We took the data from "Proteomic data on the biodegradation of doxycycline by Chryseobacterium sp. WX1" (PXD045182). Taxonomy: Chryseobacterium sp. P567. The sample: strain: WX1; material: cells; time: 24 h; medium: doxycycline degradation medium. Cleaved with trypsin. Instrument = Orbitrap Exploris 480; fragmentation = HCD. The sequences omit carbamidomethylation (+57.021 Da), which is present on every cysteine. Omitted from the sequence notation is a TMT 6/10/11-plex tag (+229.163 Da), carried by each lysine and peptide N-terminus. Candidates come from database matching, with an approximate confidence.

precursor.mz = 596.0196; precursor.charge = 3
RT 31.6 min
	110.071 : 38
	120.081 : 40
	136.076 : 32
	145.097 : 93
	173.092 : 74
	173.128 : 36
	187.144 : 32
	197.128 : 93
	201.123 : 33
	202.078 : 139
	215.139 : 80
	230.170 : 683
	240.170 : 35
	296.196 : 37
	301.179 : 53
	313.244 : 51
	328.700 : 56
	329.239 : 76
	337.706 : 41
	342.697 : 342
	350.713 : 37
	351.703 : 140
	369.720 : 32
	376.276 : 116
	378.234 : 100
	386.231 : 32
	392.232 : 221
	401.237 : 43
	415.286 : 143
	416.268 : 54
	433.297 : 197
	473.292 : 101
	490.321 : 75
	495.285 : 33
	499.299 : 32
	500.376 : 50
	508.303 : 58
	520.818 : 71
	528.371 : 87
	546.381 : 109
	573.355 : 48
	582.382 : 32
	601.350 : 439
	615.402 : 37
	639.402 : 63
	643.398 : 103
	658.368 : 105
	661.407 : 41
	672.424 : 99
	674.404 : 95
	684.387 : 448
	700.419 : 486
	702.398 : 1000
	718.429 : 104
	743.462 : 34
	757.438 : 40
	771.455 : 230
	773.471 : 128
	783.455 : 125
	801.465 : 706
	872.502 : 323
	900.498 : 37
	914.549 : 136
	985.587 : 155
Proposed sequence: not identified
Measured neutral mass: 1785.037 Da